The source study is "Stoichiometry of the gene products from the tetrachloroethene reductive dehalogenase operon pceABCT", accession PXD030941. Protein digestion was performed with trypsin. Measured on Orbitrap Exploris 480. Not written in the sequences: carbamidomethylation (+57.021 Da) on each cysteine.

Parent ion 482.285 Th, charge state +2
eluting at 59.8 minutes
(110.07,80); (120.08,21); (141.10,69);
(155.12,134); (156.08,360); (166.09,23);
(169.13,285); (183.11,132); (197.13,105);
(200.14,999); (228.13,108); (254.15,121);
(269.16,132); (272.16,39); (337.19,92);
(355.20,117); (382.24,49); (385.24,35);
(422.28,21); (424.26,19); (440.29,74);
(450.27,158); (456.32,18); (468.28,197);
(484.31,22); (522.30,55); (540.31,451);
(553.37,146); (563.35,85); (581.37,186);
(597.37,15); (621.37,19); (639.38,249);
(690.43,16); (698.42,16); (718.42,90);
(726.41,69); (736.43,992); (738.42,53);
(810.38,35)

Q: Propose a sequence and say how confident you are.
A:
1. NIPVGTLLH	99%

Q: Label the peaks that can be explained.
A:
- a2, 200.14
- y7, 736.43
- y5, 540.31
- y1, 156.08
- internal PV-CO, 169.13
- y6, 639.38
- internal PVGTL, 468.28
- internal PVGTLL, 581.37
- y2, 269.16
- internal PVG, 254.15
- internal PVGT, 355.20
- b2, 228.13
- internal PV, 197.13
- y7-H2O, 718.42
- imm(H), 110.07
- y5-H2O, 522.30
- y3, 382.24
- internal GTL, 272.16
- internal GTLL, 385.24
- b4, 424.26
- y6-H2O, 621.37

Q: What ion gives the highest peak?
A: At m/z 200.14: a2, corresponding to the first 2 residues (NI), charge 1+, minus CO.

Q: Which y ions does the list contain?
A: y1, y2, y3, y5, y6 and y7.